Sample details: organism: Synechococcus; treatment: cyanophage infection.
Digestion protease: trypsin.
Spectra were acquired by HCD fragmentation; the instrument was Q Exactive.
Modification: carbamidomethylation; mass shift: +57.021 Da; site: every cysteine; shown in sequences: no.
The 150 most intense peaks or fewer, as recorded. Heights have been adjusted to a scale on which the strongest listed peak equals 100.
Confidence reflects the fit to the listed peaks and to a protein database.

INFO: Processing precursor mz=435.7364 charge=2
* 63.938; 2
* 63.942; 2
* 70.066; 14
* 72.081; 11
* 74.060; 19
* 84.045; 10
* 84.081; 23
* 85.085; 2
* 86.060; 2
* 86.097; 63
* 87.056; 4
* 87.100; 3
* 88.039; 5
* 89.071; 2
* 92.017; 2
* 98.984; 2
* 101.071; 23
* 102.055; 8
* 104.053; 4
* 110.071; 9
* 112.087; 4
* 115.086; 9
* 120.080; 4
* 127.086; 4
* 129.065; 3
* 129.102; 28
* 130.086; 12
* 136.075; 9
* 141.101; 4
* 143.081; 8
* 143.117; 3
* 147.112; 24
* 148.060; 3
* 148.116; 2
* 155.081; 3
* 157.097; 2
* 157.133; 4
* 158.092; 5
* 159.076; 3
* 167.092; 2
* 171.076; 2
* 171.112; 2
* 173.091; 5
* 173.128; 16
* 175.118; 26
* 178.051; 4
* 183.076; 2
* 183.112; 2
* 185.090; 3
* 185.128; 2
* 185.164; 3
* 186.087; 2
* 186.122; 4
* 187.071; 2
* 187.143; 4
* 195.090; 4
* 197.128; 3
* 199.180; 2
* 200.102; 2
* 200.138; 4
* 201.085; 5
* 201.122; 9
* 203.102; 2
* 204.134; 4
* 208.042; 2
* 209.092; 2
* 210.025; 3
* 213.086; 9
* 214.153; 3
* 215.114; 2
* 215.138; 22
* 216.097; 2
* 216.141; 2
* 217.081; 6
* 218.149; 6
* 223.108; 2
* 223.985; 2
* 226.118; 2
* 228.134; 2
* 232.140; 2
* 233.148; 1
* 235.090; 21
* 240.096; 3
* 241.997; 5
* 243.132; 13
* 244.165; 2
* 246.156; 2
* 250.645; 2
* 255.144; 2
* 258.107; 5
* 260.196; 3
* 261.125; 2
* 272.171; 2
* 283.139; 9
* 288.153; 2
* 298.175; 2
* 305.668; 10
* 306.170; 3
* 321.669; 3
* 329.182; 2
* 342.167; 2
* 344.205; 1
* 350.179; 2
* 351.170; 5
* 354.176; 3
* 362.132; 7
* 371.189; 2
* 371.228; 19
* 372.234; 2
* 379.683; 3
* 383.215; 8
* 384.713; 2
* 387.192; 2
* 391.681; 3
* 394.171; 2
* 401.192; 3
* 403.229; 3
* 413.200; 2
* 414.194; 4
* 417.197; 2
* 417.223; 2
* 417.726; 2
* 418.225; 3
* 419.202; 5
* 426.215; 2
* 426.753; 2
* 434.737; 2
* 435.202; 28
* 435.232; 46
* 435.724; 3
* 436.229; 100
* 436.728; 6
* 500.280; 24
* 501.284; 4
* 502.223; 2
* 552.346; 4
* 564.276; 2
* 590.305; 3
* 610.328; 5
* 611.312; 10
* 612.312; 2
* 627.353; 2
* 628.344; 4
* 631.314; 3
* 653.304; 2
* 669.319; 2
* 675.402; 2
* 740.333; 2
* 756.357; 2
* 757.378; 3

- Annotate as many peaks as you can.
  147.112	y1 +K
218.149	y2 +A
403.229	y4 +GQ
500.280	y5 +P
250.645	y5++
628.344	y6 +Q
757.378	y7 +E
243.132	b2 +LE
371.189	b3 +Q
129.102	y1-H2O
130.086	y1-NH3
200.138	y2-H2O
201.122	y2-NH3
329.182	y3-NH3
611.312	y6-NH3
215.138	a2
283.139	QPG internal
354.176	PGQA internal
70.066	P immonium
84.045	E-H2O immonium
84.081	K-NH3 immonium
86.097	L/I immonium
101.071	Q immonium
102.055	E immonium
85.085	K-NH3 immonium M+1
87.100	L/I immonium M+1
148.116	y1 M+1
216.141	a2 M+1
501.284	y5 M+1
612.312	y6-NH3 M+1

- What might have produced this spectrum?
  LEQPGQAK, probability 99%

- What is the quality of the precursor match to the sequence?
  -2.8 ppm, based on a calculated m/z of 435.7376.

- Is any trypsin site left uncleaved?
  None present.

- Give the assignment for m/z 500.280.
  m/z 500.280 corresponds to y5, i.e. the last 5 residues (PGQAK), charge 1+.